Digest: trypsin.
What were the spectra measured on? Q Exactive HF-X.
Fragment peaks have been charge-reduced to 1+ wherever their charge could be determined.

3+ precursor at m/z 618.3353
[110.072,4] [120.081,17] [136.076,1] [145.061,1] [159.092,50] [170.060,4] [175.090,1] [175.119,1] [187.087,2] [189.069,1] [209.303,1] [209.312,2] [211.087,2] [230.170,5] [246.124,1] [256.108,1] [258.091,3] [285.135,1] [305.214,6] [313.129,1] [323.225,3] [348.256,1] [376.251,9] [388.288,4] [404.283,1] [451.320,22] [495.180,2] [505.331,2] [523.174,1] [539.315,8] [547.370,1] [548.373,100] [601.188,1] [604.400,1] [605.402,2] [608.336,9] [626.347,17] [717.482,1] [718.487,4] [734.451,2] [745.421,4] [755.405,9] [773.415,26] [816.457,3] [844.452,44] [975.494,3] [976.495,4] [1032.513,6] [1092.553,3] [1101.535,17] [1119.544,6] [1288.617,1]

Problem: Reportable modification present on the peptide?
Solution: Yes, a TMTpro tag on the N-terminus and a TMTpro tag on K11.

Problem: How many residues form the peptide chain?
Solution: 11 amino acid residues.

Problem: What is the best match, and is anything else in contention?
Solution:
1. [+304.2071]-AYSFAMGSWPK[+304.2071], 99%

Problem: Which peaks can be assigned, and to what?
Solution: 548.373: y2, 159.092: Imm-W, 844.452: b5, 773.415: b4, 451.320: y1, 120.081: Imm-F, 626.347: b3, 1101.535: b8-18, 755.405: b4-18, 376.251: b1, 608.336: b3-18, 539.315: b2, 1032.513: b7, 305.214: tag ion, 1119.544: b8, 745.421: a4, 816.457: a5, 975.494: b6, 734.451: y3, 348.256: a1, 189.069: internal MG, 136.076: Imm-Y, 145.061: internal GS

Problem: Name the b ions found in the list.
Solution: b1, b2, b3, b4, b5, b6, b7 and b8.